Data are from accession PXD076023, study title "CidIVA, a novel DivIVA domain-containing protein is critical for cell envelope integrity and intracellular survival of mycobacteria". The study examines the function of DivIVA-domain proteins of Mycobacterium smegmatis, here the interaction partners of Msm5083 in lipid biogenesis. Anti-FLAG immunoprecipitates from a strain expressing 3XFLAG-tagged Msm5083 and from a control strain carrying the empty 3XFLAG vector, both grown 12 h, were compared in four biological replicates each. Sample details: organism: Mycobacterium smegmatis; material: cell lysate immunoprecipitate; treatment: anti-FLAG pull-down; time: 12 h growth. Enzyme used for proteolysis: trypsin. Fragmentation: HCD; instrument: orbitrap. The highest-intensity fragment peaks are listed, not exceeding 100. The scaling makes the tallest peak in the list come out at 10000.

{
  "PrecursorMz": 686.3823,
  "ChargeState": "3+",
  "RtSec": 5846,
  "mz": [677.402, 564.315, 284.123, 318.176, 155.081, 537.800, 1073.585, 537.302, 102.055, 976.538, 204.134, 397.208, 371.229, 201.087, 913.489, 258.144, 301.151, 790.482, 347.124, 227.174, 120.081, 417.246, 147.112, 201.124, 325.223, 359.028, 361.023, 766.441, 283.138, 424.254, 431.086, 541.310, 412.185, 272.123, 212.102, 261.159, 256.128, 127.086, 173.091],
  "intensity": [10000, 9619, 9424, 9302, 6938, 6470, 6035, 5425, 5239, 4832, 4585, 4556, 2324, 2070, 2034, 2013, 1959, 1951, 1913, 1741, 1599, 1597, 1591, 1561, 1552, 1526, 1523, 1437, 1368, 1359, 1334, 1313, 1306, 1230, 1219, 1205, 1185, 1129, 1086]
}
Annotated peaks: y(6) 677.40, y(5) 564.32, int(PGE) 284.12, y(3) 318.18, int(PG) 155.08, y(10)(2+) isotope 537.80, y(10) 1073.59, y(10)(2+) 537.30, imm(E) 102.06, y(9) 976.54, y(2) 204.13, int(PGEL) 397.21, b(4) 371.23, int(AE) 201.09, b(10) 913.49, b(3) 258.14, y(3)-NH3 301.15, y(7) 790.48, int(LL) 227.17, imm(F) 120.08, y(4) 417.25, y(1) 147.11, int(SL) 201.12, b(9)-H2O 766.44, int(AEA) 272.12, int(IF) 261.16, int(PG-CO) 127.09, int(TA) 173.09
Possible identities:
1. LGSLLAGTAEAPGELIFVNGK: firm
PTMs: none; Calculated mass: 2056.1205 Da; Mass error: +2.2 ppm; Neutral mass: 2056.125 Da; Residues the ladder does not order: L1-S3, L5-E10, G13-E14